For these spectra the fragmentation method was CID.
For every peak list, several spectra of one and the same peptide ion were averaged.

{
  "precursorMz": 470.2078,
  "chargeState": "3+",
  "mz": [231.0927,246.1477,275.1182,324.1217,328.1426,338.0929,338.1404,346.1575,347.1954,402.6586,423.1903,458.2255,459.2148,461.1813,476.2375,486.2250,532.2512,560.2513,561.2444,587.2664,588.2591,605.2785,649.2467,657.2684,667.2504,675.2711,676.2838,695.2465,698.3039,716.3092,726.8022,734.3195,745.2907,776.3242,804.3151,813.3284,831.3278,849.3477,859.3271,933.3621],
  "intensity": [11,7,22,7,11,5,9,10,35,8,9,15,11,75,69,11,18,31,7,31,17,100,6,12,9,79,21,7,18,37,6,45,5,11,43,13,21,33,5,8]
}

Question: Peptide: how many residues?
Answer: The peptide has 12 residues.

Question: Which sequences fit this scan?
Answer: HHADVDEEETAR
P(correct): 0.99

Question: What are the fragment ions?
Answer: 231.0927 is b4^2, 246.1477 is y2, 275.1182 is b2, 324.1217 is int. HAD, 328.1426 is b3-H2O, 338.1404 is b6^2, 346.1575 is b3, 347.1954 is y3, 402.6586 is b7^2, 423.1903 is int. HADV, 458.2255 is y4-H2O, 459.2148 is y4-NH3, 461.1813 is b4, 476.2375 is y4, 532.2512 is a5, 560.2513 is b5, 587.2664 is y5-H2O, 588.2591 is y5-NH3, 605.2785 is y5, 657.2684 is b6-H2O, 675.2711 is b6, 676.2838 is b6 13C, 716.3092 is y6-H2O, 734.3195 is y6, 776.3242 is a7, 804.3151 is b7, 831.3278 is y7-H2O, 849.3477 is y7, 933.3621 is b8

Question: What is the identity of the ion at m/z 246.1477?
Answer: m/z 246.1477 = y2; the last 2 residues (AR), charge 1+.

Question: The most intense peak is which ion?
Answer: The signal at m/z 605.2785 is annotated y5: the last 5 residues (EETAR), charge 1+.

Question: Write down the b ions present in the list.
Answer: b2, b3, b4, b5, b6, b7 and b8.